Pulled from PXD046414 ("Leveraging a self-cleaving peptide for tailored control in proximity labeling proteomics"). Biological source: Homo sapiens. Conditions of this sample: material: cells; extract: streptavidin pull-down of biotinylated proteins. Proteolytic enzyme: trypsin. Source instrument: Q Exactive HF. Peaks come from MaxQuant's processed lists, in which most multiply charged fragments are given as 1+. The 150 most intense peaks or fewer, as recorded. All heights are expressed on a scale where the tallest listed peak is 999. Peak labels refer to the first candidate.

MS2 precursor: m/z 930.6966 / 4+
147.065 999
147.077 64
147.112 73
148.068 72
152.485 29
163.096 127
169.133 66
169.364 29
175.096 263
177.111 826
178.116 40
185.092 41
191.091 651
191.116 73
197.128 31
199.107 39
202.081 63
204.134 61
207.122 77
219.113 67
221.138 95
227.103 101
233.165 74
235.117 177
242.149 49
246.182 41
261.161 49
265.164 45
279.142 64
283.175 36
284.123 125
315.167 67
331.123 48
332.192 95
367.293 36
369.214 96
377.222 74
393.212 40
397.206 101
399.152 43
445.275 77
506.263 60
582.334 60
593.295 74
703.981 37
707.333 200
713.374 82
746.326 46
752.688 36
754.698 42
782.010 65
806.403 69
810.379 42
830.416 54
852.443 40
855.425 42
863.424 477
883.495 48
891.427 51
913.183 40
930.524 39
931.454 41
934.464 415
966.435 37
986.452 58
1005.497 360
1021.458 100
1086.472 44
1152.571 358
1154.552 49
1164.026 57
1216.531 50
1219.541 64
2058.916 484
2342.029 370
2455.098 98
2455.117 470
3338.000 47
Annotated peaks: 147.112 y1 +K, 246.182 y2 +V, 377.222 y3 +M, 506.263 y4 +E, 593.295 y5 +S, 707.333 y6 +N, 806.403 y7 +V, 863.424 y8 +G, 934.464 y9 +A, 1005.497 y10 +A, 1152.571 y11 +F, 185.092 b2 +SP, 2058.916 b19, 2342.029 b22 +PEG, 2455.117 b23 +L, 1021.458 b19-17^2+, 1219.541 b23-17^2+, 283.175 int GKP, 284.123 int PEG, 331.123 int NSE, 397.206 int PEGL, 399.152 int DPEG
Best match: SPNCQGLM[+15.9949]HLQGKPVCSFDPEGLIFAAGVNSEMVK (90%)
Calculated monoisotopic mass: 3718.7616 Da | Share of listed intensity explained: 41% | Backbone bonds with an ion: 15 of 34 | Measured neutral mass: 3718.757 Da